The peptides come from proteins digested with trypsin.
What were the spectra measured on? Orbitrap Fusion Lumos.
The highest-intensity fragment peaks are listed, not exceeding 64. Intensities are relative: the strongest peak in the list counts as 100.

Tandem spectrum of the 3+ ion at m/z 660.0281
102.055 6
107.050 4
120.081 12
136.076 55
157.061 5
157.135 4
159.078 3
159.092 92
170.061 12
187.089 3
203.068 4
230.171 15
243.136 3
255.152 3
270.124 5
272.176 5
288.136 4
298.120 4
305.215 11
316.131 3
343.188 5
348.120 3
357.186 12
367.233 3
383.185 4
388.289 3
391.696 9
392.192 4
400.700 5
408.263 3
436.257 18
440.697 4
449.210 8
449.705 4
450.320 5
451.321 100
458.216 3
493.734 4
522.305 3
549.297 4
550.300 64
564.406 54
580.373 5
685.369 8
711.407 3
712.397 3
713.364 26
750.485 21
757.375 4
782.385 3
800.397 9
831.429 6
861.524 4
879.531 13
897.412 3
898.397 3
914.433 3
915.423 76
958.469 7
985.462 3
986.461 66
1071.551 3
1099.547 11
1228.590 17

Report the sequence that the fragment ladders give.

Precursor neutral mass is 1977.062 Da (m/z 660.0281, charge state 3+).

y fragments, read from the C-terminus, starting with one water and one proton (19.018):
y1 451.321: +432.303 = K(+304.21)
y2 564.406: +113.085 = L/I
y3 750.485: +186.079 = W
y4 879.531: +129.046 = E
Step from the last y ion to MH+: 1098.54 = an unassigned stretch

b series, N-terminal end first, starting from the mass of a proton (1.007):
b1 436.257: +435.250 = M with the terminal +304.21
b2 550.300: +114.043 = N
b3 713.364: +163.064 = Y
b4 800.397: +87.033 = S
b5 915.423: +115.026 = D
b6 986.461: +71.038 = A
b7 1099.547: +113.086 = L/I
b8 1228.590: +129.043 = E
Gap between the last b ion and the whole peptide (MH+, less water): 731.47 = an unassigned stretch

The peptide comes out as (+304.21)-MNYSDAIEWLK(+304.21), calculated mass 1977.053 Da. These steps cannot tell L from I.

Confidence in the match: almost certain
Labelled peaks:
mz,ion
102.055,imm. E
136.076,imm. Y
159.092,imm. W
203.068,int(SD)
243.136,int(IE)
288.136,int(EW-CO)
298.120,int(EW-H2O)
305.215,intact tag
316.131,int(EW)
367.233,y3-NH3++
408.263,a1
436.257,b1
451.321,y1
522.305,a2
550.300,b2
564.406,y2
685.369,a3
713.364,b3
750.485,y3
782.385,b4-H2O
800.397,b4
861.524,y4-H2O
879.531,y4
897.412,b5-H2O
898.397,b5-NH3
915.423,b5
958.469,a6
986.461,b6
1071.551,a7
1099.547,b7
1228.590,b8